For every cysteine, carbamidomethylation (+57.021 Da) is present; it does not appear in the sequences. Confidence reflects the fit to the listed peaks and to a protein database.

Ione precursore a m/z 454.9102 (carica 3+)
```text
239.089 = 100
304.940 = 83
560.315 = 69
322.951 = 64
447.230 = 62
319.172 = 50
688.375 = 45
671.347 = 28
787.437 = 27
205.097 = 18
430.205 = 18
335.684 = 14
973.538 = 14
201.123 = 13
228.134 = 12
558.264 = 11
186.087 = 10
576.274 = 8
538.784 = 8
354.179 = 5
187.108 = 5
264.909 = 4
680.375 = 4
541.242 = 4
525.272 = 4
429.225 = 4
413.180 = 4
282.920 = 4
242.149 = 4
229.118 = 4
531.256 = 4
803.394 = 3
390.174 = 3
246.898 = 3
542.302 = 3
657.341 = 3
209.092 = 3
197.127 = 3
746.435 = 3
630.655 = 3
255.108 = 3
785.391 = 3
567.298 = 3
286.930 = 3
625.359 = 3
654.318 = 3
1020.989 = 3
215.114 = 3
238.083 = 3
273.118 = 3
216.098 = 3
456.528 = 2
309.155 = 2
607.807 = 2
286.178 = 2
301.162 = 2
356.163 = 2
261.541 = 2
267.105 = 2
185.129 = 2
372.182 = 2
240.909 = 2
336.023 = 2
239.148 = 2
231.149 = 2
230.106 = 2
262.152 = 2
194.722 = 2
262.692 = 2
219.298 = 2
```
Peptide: GFGQSVVQLQGSR (99%)
Molecular formula: C58H95N19O19
Calculated mass: 1361.7052 Da
Share of listed intensity explained: 54%
Backbone bonds with an ion: 8 of 12
From protein: Integrin alpha-M (ITGAM, P11215)
Position in protein: 33-45
Precursor neutral mass: 1361.709 Da
Residues whose order the peaks leave open: G1-F2, G3-Q4, S5-V6, S12-R13
Identified fragments: 186.087: int. GQ | 187.108: int. SV | 205.097: b2 | 215.114: y4-H2O 2+ | 216.098: int. QS | 228.134: int. VQ | 242.149: int. QL | 255.108: int. GQS-H2O | 262.152: y2 | 273.118: int. GQS | 286.178: int. SVV | 301.162: y3-H2O | 319.172: y3 | 335.684: y6-H2O 2+ | 390.174: b4 | 429.225: y4-H2O | 430.205: y4-NH3 | 447.230: y4 | 542.302: y5-H2O | 558.264: b6-H2O | 560.315: y5 | 576.274: b6 | 657.341: b7-H2O | 671.347: y6-NH3 | 688.375: y6 | 785.391: b8-H2O | 787.437: y7 | 803.394: b8 | 973.538: y9

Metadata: The analysed material came from Homo sapiens. Sample details: material: exosomes (extracellular vesicles) from AML blasts; clinical group: acute myeloid leukemia; method: LC-MS/MS, Q Exactive. Proteins were subjected to digestion with trypsin. Fragmentation by HCD.